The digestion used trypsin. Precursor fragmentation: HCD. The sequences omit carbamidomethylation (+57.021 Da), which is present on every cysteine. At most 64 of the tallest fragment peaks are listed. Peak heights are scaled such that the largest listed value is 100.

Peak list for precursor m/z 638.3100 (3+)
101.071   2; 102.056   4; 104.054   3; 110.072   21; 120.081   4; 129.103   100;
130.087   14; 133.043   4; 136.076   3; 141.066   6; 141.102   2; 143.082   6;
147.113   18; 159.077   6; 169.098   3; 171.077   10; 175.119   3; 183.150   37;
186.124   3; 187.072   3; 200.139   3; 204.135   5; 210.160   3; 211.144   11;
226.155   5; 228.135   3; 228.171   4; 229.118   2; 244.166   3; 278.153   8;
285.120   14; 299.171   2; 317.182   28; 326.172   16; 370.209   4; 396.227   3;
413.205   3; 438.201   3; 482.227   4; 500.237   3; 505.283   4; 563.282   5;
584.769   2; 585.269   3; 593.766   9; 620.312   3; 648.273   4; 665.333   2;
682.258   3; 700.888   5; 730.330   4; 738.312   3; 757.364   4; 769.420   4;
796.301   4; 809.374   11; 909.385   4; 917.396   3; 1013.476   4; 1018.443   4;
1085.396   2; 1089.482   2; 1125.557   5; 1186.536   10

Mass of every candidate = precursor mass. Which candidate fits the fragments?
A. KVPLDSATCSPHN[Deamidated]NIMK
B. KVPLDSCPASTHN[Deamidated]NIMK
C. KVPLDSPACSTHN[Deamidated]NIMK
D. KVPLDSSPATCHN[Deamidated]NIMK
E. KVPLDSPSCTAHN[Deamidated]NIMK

D; KVPLDSSPATCHN[Deamidated]NIMK. Matching b and y ions: 7 for A, 7 for B, 7 for C, 12 for D and 8 for E.

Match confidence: 85%
Lower-ranked matches: KVPLDSSPATCHNN[Deamidated]IMK (prob. 5%)
Identified fragments for the leading candidate: imm(M) at 104.054; imm(H) at 110.072; y1-H2O at 129.103; y1-NH3 at 130.087; imm(C(cam)) at 133.043; y1 at 147.113; b2-H2O at 210.160; b2-NH3 at 211.144; b2 at 228.171; y2 at 278.153; PLD internal at 326.172; PLDS internal at 413.205; PLDSS internal at 500.237; y4 at 505.283; y10-H2O^2 at 584.769; y10-H2O^2 M+1 at 585.269; y10^2 at 593.766; y5 at 620.312; PATCHN[Deamidated] internal at 682.258; y13^2 at 738.312; y6 at 757.364; y7 at 917.396; y8 at 1018.443; y9 at 1089.482; y10 at 1186.536